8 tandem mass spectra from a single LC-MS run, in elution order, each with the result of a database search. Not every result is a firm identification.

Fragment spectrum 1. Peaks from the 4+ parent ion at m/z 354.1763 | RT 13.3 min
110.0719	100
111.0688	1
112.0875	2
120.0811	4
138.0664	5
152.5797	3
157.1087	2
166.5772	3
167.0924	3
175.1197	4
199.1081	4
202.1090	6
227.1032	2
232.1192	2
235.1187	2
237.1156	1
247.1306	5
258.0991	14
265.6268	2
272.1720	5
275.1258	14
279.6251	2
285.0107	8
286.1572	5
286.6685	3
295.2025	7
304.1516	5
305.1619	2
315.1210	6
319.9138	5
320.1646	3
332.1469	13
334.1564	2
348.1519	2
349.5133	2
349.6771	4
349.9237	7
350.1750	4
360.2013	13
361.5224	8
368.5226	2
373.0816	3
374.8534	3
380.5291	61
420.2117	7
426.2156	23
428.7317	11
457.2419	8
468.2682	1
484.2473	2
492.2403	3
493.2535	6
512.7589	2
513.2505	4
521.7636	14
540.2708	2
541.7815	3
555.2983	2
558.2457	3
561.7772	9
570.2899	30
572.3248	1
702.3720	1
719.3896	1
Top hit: HHPE(cam)HFSGRPR 0.40; else HHPEH(cam)FSGRPR 0.10; else HH(cam)PEHFSGRPR 0.10; else H(cam)HPEHFSGRPR 0.05
The peaks do not settle the modification site.
Peak annotations, assuming the first: 110.0719 imm. H; 112.0875 imm. R-NH3; 120.0811 imm. F; 138.0664 b2++; 157.1087 y1-H2O; 175.1197 y1; 235.1187 int. HP; 247.1306 a2; 272.1720 y2; 275.1258 b2; 279.6251 b4++; 286.1572 y7+++; 286.6685 y5++; 319.9138 y10++++; 320.1646 y10++++ isotope; 348.1519 b5++; 349.6771 precursor-H2O++++; 349.9237 precursor-NH3++++; 350.1750 precursor-NH3++++ isotope; 360.2013 y6++; 380.5291 y9+++; 426.2156 y10+++; 428.7317 y7++; 468.2682 y4-NH3; 512.7589 y8-H2O++; 513.2505 y8-NH3++; 521.7636 y8++; 555.2983 y5-NH3; 558.2457 b4; 561.7772 y9-NH3++; 570.2899 y9++; 572.3248 y5; 702.3720 y6-NH3; 719.3896 y6

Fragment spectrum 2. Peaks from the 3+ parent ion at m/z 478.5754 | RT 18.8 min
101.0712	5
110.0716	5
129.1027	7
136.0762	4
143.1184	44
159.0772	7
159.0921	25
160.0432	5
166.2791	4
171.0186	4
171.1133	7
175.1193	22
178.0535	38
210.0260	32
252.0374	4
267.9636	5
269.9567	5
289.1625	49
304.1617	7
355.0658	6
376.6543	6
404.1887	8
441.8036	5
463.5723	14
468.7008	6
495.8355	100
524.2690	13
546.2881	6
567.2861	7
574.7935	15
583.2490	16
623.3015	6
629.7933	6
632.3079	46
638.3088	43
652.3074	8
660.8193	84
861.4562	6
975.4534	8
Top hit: IGDTWSKK(glut)DNR 0.50; else IGDTWSK(glut)KDNR 0.40
The peaks do not settle the modification site.
Protein: Fibronectin (FN1, P02751)
Peak annotations, assuming the first: 143.1184 a2; 159.0921 imm. W; 171.1133 b2; 175.1193 y1; 289.1625 y2; 404.1887 y3; 524.2690 y7++; 574.7935 y8++; 623.3015 y9-H2O++; 632.3079 y9++; 652.3074 y10-NH3++; 660.8193 y10++; 861.4562 y6

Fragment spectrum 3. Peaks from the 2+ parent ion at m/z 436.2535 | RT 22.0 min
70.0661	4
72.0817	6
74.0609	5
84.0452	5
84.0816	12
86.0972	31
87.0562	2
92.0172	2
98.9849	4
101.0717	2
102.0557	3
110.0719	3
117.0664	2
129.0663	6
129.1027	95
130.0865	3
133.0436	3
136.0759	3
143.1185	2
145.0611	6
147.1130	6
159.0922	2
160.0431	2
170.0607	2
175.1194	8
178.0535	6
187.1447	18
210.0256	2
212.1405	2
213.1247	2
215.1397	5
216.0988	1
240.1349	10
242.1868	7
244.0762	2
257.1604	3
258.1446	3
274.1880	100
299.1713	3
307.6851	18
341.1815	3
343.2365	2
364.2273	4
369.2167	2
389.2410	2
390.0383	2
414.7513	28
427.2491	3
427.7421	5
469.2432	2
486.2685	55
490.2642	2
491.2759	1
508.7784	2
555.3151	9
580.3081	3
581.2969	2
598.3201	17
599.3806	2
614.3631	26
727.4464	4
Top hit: (carb)-TIKPDVR 0.90
PTMs: carbamylation on the N-terminus; Explained intensity: 60%; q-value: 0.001; Protein: Fibronectin (FN1, P02751)
Peak annotations: 70.0661 imm. P; 72.0817 imm. V; 74.0609 imm. T; 84.0816 imm. K-NH3; 86.0972 imm. L/I; 117.0664 a1; 145.0611 b1; 175.1194 y1; 240.1349 b2-H2O; 242.1868 int. IK; 257.1604 y2-NH3; 258.1446 b2; 274.1880 y2; 299.1713 y5-NH3++; 307.6851 y5++; 341.1815 int. KPD; 364.2273 y6++; 369.2167 b3-NH3; 427.2491 precursor-H2O++; 427.7421 precursor-NH3++; 469.2432 y4-NH3; 486.2685 y4; 580.3081 b5-H2O; 581.2969 b5-NH3; 598.3201 b5; 614.3631 y5; 727.4464 y6

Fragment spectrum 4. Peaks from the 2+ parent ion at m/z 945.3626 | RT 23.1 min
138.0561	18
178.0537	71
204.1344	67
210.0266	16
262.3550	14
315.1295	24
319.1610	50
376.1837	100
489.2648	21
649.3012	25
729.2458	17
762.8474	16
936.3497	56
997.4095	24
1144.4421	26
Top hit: QGEN(deam)GQMM(ox)SC(cam)TC(cam)LGN(deam)GK 0.85
PTMs: deamidation on N4, oxidation on M8, carbamidomethylation on C10, carbamidomethylation on C12 and deamidation on N15; Explained intensity: 75%; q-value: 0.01; Protein: Fibronectin (FN1, P02751)
Peak annotations: 204.1344 y2; 315.1295 b3; 319.1610 y3; 376.1837 y4; 489.2648 y5; 649.3012 y6; 729.2458 b7-NH3; 936.3497 precursor-H2O++; 997.4095 y9; 1144.4421 y10

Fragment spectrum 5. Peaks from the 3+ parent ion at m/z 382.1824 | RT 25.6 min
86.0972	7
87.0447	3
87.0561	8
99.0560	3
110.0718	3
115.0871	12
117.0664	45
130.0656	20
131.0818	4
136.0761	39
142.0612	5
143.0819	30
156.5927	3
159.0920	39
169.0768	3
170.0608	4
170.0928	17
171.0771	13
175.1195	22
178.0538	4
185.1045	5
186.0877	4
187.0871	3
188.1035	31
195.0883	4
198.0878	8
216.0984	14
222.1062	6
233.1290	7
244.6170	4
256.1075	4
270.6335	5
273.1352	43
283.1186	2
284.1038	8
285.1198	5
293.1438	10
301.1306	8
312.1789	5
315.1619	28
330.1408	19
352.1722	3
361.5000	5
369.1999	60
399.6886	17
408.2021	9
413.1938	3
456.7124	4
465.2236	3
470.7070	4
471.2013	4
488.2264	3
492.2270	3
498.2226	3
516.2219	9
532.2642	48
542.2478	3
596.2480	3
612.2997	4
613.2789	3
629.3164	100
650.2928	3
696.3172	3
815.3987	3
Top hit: (cam)-SANWPYGHR 0.75
Peak annotations: 87.0561 imm. N; 110.0718 imm. H; 117.0664 a1; 136.0761 imm. Y; 156.5927 y2++; 159.0920 imm. W; 175.1195 y1; 185.1045 y3++; 186.0877 int. AN; 188.1035 a2; 195.0883 int. GH; 198.0878 b2-H2O; 216.0984 b2; 273.1352 int. NW-CO; 301.1306 int. NW; 312.1789 y2; 315.1619 y5++; 330.1408 b3; 352.1722 y3-NH3; 369.1999 y3; 399.6886 y6-NH3++; 408.2021 y6++; 456.7124 y7-NH3++; 465.2236 y7++; 488.2264 a4; 492.2270 y8-NH3++; 516.2219 b4; 532.2642 y4; 596.2480 b5-NH3; 613.2789 b5; 629.3164 y5; 815.3987 y6

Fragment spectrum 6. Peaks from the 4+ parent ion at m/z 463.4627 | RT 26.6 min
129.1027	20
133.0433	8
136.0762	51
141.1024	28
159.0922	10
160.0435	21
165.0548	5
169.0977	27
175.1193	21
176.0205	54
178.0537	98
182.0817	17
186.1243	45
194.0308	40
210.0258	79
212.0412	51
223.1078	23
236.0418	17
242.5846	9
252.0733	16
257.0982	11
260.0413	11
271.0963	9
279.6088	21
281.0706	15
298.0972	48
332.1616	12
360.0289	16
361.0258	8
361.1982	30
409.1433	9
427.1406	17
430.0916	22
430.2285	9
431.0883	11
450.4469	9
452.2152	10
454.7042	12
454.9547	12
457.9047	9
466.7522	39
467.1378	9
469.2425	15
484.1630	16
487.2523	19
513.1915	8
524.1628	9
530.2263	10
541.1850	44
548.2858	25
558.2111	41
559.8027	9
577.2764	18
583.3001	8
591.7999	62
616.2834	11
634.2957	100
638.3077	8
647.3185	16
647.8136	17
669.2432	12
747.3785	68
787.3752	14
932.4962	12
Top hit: C(cam)HEGGQSYK(cam)IGDTWR 0.90
PTMs: carbamidomethylation on C1 and carbamidomethylation on K9; Explained intensity: 41%; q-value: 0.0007; Protein: Fibronectin (FN1, P02751)
Peak annotations: 133.0433 a1; 136.0762 imm. Y; 159.0922 imm. W; 175.1193 y1; 242.5846 b4++; 271.0963 b5++; 298.0972 b2; 361.1982 y2; 427.1406 b3; 466.7522 y7++; 484.1630 b4; 513.1915 a5; 541.1850 b5; 548.2858 y8++; 577.2764 y4; 591.7999 y9++; 616.2834 y5-H2O; 634.2957 y5; 647.3185 y10-NH3++; 669.2432 b6; 747.3785 y6; 932.4962 y7

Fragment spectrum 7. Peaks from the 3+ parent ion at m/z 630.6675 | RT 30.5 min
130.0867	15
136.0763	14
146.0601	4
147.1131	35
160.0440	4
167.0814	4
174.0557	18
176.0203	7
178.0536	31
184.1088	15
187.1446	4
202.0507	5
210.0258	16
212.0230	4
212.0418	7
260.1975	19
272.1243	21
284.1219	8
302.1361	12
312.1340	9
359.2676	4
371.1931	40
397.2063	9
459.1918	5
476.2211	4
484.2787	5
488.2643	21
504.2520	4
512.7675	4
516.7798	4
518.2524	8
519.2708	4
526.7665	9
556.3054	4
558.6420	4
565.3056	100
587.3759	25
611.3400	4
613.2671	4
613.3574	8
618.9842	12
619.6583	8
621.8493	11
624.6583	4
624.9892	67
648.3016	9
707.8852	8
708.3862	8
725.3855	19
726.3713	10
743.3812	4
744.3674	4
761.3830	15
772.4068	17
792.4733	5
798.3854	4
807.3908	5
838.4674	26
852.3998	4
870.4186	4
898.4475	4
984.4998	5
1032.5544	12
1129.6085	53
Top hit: W(diox)KEATIPGHLNSYTIK 0.90
PTMs: dioxidation on W1; Explained intensity: 62%; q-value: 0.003; Protein: Fibronectin (FN1, P02751)
Peak annotations: 130.0867 y1-NH3; 136.0763 imm. Y; 147.1131 y1; 260.1975 y2; 302.1361 int. EAT; 459.1918 b3-NH3; 476.2211 b3; 488.2643 y8++; 516.7798 y9++; 518.2524 b9-NH3++; 519.2708 int. PGHLN; 526.7665 b9++; 556.3054 y10-H2O++; 565.3056 y10++; 611.3400 y5; 621.8493 y11++; 624.6583 precursor-H2O+++; 624.9892 precursor-NH3+++; 648.3016 b5; 707.8852 y13++; 708.3862 y13++ isotope; 725.3855 y6; 743.3812 b6-H2O; 744.3674 b6-NH3; 761.3830 b6; 772.4068 y14++; 807.3908 b14-NH3++; 838.4674 y7; 898.4475 b8-NH3; 1032.5544 y9; 1129.6085 y10

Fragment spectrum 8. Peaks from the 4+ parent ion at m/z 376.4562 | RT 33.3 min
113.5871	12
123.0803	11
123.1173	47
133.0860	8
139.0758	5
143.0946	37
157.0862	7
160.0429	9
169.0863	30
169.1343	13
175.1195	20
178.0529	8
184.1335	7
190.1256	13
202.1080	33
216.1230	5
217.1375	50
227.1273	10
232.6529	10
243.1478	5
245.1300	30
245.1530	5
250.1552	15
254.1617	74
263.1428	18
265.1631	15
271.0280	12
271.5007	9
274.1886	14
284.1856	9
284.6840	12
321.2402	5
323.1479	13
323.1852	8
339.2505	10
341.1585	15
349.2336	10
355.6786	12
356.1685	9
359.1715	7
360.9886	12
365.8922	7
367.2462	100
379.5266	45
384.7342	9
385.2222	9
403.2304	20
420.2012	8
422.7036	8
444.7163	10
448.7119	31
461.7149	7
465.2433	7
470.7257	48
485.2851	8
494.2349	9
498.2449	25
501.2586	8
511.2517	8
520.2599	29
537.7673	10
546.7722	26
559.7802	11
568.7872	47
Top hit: RPLPVTEGLVEVR with a calcium ion in place of two protons (+37.947 Da); the site is not settled 0.90
Protein: Lysyl oxidase homolog 3 (LOXL3, P58215)
Peak annotations: 175.1195 y1; 232.6529 b4++; 254.1617 b2; 274.1886 y2; 339.2505 a3; 349.2336 b3-H2O; 367.2462 b3; 385.2222 y3-H2O; 403.2304 y3; 420.2012 y7++; 444.7163 b8++; 461.7149 y8-H2O++; 470.7257 y8++; 501.2586 b9++; 511.2517 y9-H2O++; 520.2599 y9++; 559.7802 y10-H2O++; 568.7872 y10++

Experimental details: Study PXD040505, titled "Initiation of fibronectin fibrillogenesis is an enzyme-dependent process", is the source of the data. The sample comes from Homo sapiens. Protease for the digest: trypsin. The technique used to fragment the peptides was HCD.